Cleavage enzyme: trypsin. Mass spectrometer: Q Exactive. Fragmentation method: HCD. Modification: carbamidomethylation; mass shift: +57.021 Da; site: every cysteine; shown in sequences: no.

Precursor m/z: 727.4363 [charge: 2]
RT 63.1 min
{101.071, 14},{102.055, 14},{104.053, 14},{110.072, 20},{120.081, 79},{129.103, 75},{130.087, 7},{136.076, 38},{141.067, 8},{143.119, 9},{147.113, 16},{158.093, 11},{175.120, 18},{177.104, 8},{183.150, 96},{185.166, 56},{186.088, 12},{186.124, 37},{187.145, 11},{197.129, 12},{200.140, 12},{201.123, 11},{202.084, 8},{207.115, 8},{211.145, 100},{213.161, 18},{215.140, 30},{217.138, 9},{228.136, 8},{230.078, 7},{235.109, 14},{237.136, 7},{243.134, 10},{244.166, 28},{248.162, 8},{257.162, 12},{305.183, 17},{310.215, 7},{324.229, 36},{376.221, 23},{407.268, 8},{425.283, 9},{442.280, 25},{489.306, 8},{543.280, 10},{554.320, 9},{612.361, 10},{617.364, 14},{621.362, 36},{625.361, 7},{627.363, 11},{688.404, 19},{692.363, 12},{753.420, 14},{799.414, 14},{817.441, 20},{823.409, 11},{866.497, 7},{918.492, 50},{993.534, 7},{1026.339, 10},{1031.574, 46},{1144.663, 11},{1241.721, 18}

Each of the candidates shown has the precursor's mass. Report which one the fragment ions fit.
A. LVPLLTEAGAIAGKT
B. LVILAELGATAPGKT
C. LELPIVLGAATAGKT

Option A. b and y ions with a match: 14 for A, 5 for B and 4 for C.

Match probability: 0.99
Peak labels: 102.055 [y1-H2O], 185.166 [a2], 213.161 [b2], 248.162 [y2], 257.162 [internal AGK], 305.183 [y3], 310.215 [b3], 324.229 [internal PLL], 376.221 [y4], 489.306 [y5], 554.320 [internal PLLTE], 612.361 [y13-H2O++], 617.364 [y7], 621.362 [y13++], 625.361 [internal PLLTEA], 688.404 [y8], 817.441 [y9], 918.492 [y10], 1031.574 [y11], 1144.663 [y12], 1241.721 [y13]